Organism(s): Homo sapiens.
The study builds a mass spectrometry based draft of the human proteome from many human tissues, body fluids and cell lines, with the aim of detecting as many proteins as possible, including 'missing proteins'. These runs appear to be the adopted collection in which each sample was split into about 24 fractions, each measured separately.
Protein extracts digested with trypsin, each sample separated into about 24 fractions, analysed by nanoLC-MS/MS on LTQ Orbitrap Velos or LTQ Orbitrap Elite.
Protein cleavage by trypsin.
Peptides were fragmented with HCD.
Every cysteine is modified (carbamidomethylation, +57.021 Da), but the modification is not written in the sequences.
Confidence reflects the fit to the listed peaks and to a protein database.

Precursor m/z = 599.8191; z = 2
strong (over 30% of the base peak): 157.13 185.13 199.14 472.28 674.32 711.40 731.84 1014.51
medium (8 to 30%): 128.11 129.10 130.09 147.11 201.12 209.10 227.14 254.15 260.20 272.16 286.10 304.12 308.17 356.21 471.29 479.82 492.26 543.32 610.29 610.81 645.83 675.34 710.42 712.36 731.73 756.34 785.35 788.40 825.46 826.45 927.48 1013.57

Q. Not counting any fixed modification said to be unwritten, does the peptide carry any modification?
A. Yes. What should be reported: deamidation on N10.

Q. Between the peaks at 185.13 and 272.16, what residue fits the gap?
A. Spacing 87.03 -> serine (S), residue mass 87.03.

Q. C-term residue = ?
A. K, lysine.

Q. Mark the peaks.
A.
- 147.11: y1+ +K
- 260.20: y2+ +L
- 472.28: y4+ +PN[Deamidated]
- 711.40: y7+ +PAA
- 356.21: y7++
- 927.48: y9+ +TD
- 1014.51: y10+ +S
- 185.13: b2+ +AL
- 272.16: b3+ +S
- 129.10: y1-H2O+
- 130.09: y1-NH3+
- 254.15: b3-H2O+
- 157.13: a2+
- 201.12: LS internal
- 286.10: STD-H2O internal
- 304.12: STD internal

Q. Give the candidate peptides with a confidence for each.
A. ALSTDPAAPN[Deamidated]LK, probability 0.99

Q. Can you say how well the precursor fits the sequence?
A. The error is -0.4 ppm, given a calculated m/z of 599.8193.